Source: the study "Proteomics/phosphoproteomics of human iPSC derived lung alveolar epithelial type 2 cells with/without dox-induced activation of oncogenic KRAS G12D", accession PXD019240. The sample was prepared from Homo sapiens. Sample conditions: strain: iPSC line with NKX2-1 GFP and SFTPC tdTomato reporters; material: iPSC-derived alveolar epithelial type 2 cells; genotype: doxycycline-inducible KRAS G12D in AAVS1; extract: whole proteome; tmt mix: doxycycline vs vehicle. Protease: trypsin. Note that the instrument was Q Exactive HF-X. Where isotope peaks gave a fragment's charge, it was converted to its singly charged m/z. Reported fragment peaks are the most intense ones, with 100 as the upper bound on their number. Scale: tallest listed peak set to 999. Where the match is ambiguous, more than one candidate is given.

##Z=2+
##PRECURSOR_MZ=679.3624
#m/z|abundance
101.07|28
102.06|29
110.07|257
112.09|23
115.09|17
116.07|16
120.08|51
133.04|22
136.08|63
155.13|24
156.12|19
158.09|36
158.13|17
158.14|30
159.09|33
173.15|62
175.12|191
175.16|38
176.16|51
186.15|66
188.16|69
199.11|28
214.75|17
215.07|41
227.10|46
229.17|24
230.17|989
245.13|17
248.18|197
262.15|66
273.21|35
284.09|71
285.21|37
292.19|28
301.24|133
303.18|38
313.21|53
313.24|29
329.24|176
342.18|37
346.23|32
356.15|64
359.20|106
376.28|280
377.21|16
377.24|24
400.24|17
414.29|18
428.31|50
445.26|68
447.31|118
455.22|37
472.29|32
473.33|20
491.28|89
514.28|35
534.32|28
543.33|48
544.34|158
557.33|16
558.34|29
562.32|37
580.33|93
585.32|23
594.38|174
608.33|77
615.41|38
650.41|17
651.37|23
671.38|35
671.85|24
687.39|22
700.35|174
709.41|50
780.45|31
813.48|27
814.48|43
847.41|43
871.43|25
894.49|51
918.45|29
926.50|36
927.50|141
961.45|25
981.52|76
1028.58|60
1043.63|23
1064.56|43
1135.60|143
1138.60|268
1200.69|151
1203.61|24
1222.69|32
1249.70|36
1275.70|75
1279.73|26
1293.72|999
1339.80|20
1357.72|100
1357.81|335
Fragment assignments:
m/z 376.28: y1 +K[TMT6plex]
m/z 447.31: y2 +A
m/z 594.38: y3 +F
m/z 709.41: y4 +D
m/z 780.45: y5 +A
m/z 894.49: y6 +N
m/z 981.52: y7 +S
m/z 377.21: b1 +[TMT6plex]-M[Oxidation]
m/z 400.24: b2-CH4SO
m/z 514.28: b3-CH4SO
m/z 585.32: b4-CH4SO
m/z 700.35: b5-CH4SO
m/z 847.41: b6-CH4SO
m/z 918.45: b7-CH4SO
m/z 1357.72: prec
m/z 120.08: Imm-F
m/z 230.17: cleaved tag
Ranked matches:
1) [TMT6plex]-M[Oxidation]SNADFAK[TMT6plex]: 0.90
Elemental formula: C53[13C]8H98N12[15N]2O18S; Error: -0.8 ppm; Explained intensity: 28%; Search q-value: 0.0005; Protein: Spliceosome associated factor 3, U4/U6 recycling protein (SART3, Q15020); Residues: 951-958; Neutral mass: 1356.710 Da